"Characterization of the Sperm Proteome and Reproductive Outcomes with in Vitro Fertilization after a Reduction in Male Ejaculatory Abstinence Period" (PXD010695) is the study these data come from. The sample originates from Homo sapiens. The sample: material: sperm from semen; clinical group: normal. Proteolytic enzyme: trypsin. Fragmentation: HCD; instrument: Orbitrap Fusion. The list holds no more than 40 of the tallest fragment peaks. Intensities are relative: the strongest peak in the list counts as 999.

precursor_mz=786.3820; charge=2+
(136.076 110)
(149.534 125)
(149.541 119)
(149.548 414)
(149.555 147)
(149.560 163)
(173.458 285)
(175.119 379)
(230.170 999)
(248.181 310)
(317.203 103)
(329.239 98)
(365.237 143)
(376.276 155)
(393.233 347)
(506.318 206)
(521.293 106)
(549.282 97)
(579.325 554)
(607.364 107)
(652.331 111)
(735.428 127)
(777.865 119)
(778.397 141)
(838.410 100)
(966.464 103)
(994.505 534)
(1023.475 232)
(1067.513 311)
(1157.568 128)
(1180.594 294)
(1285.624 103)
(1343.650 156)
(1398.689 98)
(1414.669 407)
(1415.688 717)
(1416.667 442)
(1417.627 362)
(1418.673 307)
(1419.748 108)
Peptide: (+229.16)-SGFMQNEITC(+57.02)R
Reliability: fairly high, 90%
Modifications: a TMT 6/10/11-plex tag on the N-terminus and carbamidomethylation on C10 | Bond coverage: 5 of 10
Matched peaks:
175.12,y1
549.28,y4
317.20,b1
521.29,b3
652.33,b4
1023.48,b7
777.87,p-NH3++
230.17,cleaved tag